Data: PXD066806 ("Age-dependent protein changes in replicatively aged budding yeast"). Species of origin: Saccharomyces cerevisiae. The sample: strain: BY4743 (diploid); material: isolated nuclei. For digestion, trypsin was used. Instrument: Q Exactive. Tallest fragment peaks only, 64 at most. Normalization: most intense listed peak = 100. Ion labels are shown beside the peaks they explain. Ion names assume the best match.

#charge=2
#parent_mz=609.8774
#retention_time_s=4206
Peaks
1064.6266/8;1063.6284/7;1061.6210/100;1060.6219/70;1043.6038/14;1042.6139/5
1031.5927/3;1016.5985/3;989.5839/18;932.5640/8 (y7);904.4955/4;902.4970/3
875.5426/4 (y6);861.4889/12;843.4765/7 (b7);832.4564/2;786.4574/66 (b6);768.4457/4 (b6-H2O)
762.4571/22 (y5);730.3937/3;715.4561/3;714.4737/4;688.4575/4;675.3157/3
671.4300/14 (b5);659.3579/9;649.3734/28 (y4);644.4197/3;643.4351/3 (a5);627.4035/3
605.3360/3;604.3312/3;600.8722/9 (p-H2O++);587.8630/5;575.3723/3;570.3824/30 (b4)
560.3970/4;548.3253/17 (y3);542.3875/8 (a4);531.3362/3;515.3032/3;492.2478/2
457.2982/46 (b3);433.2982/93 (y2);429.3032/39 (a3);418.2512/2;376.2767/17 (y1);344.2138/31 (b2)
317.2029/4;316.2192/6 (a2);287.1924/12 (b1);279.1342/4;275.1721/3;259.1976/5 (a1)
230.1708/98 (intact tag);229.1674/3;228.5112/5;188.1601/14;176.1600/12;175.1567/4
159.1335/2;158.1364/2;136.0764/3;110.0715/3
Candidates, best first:
  [TMT6plex]-GGILTDGK[TMT6plex] [0.99]
Calculated monoisotopic mass: 1217.7385 Da